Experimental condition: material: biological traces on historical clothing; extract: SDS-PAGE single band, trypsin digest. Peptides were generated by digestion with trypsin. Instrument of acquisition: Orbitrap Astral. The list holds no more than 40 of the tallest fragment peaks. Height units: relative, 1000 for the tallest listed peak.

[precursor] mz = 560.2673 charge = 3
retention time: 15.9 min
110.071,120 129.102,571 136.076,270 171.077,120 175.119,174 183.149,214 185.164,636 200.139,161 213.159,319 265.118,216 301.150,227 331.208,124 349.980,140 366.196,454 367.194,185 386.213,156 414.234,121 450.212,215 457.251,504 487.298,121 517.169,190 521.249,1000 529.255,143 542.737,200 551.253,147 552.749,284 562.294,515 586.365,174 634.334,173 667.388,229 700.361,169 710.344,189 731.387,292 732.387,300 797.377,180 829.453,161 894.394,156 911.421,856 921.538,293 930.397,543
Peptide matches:
  ESGM[+15.9949]NLKGDPLAM[+15.9949]QR (confidence 90%)
Modifications: oxidation on M4 and oxidation on M13
Precursor error: -0.8 ppm
Bond coverage: 5 of 14
Measured neutral mass: 1677.780 Da
Residues the ladder does not order: E1-D9, M13-Q14
Assigned peaks: y1 (175.119) | y3 (450.212) | y4 (521.249) | y5 (634.334) | y6 (731.387) | y6^2 (366.196) | y3-CH4SO (386.213) | y4-CH4SO (457.251) | y6-CH4SO (667.388) | b5-H2O (517.169) | b9-H2O (930.397) | internal-KGD (301.150) | internal-LKGD (414.234)